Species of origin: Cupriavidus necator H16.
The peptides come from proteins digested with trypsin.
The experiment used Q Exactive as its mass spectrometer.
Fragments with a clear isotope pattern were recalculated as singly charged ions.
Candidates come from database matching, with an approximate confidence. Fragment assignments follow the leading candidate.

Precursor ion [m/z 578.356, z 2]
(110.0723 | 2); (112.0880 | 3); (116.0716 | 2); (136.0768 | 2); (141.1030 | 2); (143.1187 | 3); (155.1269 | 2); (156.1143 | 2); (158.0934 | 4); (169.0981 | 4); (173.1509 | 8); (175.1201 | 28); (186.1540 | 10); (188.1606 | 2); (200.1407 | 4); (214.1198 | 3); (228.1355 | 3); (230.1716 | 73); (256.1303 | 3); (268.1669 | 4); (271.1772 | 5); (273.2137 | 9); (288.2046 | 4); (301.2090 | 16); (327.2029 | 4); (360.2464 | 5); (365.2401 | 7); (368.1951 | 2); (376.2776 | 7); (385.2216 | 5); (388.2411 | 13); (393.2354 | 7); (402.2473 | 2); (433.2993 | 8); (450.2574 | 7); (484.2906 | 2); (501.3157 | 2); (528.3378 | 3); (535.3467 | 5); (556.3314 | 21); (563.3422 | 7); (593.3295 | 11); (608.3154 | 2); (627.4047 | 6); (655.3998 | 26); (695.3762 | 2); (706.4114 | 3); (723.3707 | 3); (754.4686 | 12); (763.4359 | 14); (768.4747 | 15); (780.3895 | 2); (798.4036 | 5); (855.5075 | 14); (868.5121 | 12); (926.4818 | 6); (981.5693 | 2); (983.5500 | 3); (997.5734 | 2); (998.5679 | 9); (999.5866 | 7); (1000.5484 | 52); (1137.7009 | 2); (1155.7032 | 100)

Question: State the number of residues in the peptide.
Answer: 9 residues in total.

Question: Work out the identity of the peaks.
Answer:
y1 +R 175.1201
y2 +I 288.2046
y3 +N 402.2473
y4 +V 501.3157
y7 +PAV 768.4747
y8 +S 855.5075
b1 +(tmt)-A 301.2090
b2 +S 388.2411
b4 +PA 556.3314
b5 +V 655.3998
b6 +V 754.4686
b7 +N 868.5121
y1-NH3 158.0934
y2-NH3 271.1772
y3-NH3 385.2216
y4-NH3 484.2906
a1 273.2137
a2 360.2464
a4 528.3378
a5 627.4047
p 1155.7032
internal SPA 256.1303
internal PAV 268.1669
internal VNI 327.2029
R-NH3 immonium 112.0880
cleaved tag 230.1716

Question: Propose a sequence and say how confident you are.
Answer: (tmt)-ASPAVVNIR, probability 99%

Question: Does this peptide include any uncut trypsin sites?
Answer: Zero.

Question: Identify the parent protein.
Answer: Probable periplasmic serine endoprotease DegP-like (H16_A2560, Q0K8M8), residues 49 to 57.